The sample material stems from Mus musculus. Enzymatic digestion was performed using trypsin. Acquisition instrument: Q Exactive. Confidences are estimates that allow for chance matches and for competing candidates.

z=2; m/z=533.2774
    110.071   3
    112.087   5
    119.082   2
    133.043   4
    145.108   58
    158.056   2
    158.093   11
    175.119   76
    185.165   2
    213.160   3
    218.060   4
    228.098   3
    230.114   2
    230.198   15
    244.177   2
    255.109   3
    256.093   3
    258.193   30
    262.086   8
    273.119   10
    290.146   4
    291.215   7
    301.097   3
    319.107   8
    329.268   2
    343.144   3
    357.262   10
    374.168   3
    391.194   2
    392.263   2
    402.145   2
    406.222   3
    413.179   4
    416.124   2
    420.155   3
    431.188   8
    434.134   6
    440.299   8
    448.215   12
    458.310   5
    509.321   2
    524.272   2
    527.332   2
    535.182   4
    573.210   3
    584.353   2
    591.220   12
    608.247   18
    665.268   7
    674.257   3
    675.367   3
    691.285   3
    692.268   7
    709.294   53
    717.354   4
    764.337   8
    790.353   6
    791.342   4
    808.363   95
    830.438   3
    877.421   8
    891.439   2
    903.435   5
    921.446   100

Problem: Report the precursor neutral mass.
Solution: 1064.540 Da, i.e. (m/z − 1.00728) × 2.

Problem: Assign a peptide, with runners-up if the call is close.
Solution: (+144.10)-IVTC(+57.02)GTDR
Confidence: 99%

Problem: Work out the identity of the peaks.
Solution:
808.36	y7
175.12	y1
145.11	intact tag
709.29	y6
258.19	b1
608.25	y5
230.20	a1
448.22	y4
591.22	y5-NH3
158.09	y1-NH3
357.26	b2
273.12	y2-NH3
431.19	y4-NH3
440.30	b3-H2O
319.11	int. TC(+57.02)G
262.09	int. TC(+57.02)
692.27	y6-NH3
790.35	y7-H2O
434.13	int. C(+57.02)GTD
458.31	b3
112.09	imm(R-NH3)
290.15	y2
791.34	y7-NH3
218.06	int. C(+57.02)G
133.04	imm(C(cam))
374.17	y3-NH3
675.37	b5
691.29	y6-H2O
301.10	int. TC(+57.02)G-H2O
420.16	int. TC(+57.02)GT
891.44	b7
524.27	parent-H2O 2+
329.27	a2
391.19	y3

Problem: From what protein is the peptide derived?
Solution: Actin-related protein 2/3 complex subunit 1B (Arpc1b, Q9WV32), residues 67 to 74.